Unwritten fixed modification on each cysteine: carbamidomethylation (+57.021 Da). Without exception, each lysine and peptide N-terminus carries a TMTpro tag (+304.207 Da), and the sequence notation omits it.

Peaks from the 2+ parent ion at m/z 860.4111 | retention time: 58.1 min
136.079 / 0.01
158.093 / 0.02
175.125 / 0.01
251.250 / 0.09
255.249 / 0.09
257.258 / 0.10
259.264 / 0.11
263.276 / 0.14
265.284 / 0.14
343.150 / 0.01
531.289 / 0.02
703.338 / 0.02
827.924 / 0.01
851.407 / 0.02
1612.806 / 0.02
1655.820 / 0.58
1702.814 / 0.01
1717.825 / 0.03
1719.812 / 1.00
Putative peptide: YTQETM[+15.9949]DEAVGR, 0.60
Observed mass: 1718.808 Da
Identified fragments:
* 158.09 = y1-17
* 531.29 = y5
* 851.41 = p-18(2+)
* 1719.81 = p

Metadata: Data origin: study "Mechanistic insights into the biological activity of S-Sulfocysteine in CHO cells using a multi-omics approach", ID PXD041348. In terms of species, the sample is from Cricetulus griseus. Recorded for this sample: run type: fraction series; strain: CHO-K1 GS; material: cells; extract: tryptic peptides, high pH reversed-phase fraction; fraction: fraction 1. Protease for the digest: trypsin. Instrument of acquisition: timsTOF Pro.